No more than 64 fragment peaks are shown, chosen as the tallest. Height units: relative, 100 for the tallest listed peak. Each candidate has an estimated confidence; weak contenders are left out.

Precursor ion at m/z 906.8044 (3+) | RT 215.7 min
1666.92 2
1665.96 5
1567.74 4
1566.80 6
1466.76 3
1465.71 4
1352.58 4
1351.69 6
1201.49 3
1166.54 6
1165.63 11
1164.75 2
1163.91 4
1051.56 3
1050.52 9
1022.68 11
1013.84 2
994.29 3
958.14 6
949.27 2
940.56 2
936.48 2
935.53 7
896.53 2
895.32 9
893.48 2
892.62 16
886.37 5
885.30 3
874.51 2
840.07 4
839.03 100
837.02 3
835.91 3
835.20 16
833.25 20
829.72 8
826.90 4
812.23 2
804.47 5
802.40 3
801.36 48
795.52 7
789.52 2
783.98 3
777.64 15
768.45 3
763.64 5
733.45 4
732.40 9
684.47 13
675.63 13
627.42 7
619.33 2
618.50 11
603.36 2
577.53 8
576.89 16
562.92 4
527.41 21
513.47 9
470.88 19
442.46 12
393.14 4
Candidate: (tmt)-YPIEHGIITNWDDMEK(tmt)IW - 0.99
Modifications: a TMT 6/10/11-plex tag on the N-terminus and a TMT 6/10/11-plex tag on K16
Theoretical neutral mass: 2717.3929 Da
Matched intensity: 67%
Cleavages seen: 13 of 17
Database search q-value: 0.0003
Precursor neutral mass: 2717.391 Da
Residues whose order the peaks leave open: P2-I3, H5-I8
Annotated peaks: b1 393.14, b8++ 576.89, b3 603.36, b9-H2O++ 618.50, b9++ 627.42, b10-H2O++ or y3 675.63, b10++ 684.47, b4 732.40, b11-H2O++ 768.45, b11++ 777.64, y10++ 783.98, b16+++ 801.36, y4 804.47, b12++ 835.20, b17+++ 839.03, b13++ 892.62, y5 935.53, y5 13C 936.48, b14++ 958.14, y14++ 994.29, b15++ 1022.68, y6 1050.52, y6 13C 1051.56, y17++ 1163.91, y7 1165.63, y7 13C 1166.54, y8 1351.69, y8 13C 1352.58, y9 1465.71, y9 13C 1466.76, y10 1566.80, y10 13C 1567.74

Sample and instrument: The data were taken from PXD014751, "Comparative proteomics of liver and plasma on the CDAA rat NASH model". This sample is of Rattus norvegicus origin. Sample conditions: strain: Han Wistar (RjHan:WI); time: 12 weeks on diet; diet: CDAA and CSAA animals mixed in one TMT plex. Enzyme: trypsin. Spectra from Orbitrap Fusion Lumos, fragmentation method CID. MS2 resolution: low (0.5 m/z tolerance).